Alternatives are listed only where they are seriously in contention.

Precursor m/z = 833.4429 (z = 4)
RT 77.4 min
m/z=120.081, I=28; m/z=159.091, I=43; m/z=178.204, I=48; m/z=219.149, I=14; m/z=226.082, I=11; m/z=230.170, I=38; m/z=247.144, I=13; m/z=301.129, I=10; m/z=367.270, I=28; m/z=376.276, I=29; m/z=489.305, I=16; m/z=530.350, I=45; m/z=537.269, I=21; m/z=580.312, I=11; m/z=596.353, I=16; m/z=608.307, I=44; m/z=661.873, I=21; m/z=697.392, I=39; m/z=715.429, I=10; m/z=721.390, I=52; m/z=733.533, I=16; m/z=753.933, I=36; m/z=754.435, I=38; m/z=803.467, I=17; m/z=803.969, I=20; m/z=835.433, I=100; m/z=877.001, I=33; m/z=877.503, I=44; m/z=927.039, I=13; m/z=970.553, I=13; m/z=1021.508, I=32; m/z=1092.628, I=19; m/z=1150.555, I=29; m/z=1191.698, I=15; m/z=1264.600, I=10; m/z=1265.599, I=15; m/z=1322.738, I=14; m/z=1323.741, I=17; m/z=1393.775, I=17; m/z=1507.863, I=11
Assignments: 376.276 -> y1 +K[TMT6plex]; 733.533 -> y2 +K[TMT6plex]; 367.270 -> y2(2+); 489.305 -> y4(2+) +ED; 1092.628 -> y5 +D; 1191.698 -> y6 +V; 596.353 -> y6(2+); 1322.738 -> y7 +M; 661.873 -> y7(2+); 1393.775 -> y8 +A; 697.392 -> y8(2+); 753.933 -> y9(2+) +L; 803.467 -> y10(2+) +V; 877.001 -> y11(2+) +F; 537.269 -> b2 +[TMT6plex]-FC[Carbamidomethyl]; 608.307 -> b3 +A; 721.390 -> b4 +L; 835.433 -> b5 +N; 1021.508 -> b6 +W; 1150.555 -> b7 +E; 1264.600 -> b8 +N; 580.312 -> a3; 219.149 -> int VF-CO; 247.144 -> int VF; 301.129 -> int NW; 120.081 -> Imm-F; 159.091 -> Imm-W; 230.170 -> whole tag; 754.435 -> y9(2+) M+1; 803.969 -> y10(2+) M+1; 877.503 -> y11(2+) M+1; 1265.599 -> b8 M+1; 1323.741 -> y7 M+1
Leading candidate: [TMT6plex]-FC[Carbamidomethyl]ALNWENQSVFVLAMVDEDK[TMT6plex]K[TMT6plex] (99%)
Formula: C142[13C]12H239N32[15N]3O42S2
Matched intensity: 86%
Bond coverage: 17 of 21
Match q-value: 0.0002
Protein's organism: Mus musculus
Measured neutral mass: 3329.742 Da

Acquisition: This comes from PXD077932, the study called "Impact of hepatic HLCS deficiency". Sample origin: Mus musculus. Sample conditions: run type: fraction series; material: liver; genotype: Hlcs floxed; time: 24 h fasted; tmt mix: eGFP-injected control and iCre-injected Hlcs liver knockout; fraction: 11. Proteolysis: trypsin. Acquired on Orbitrap Fusion Lumos with HCD.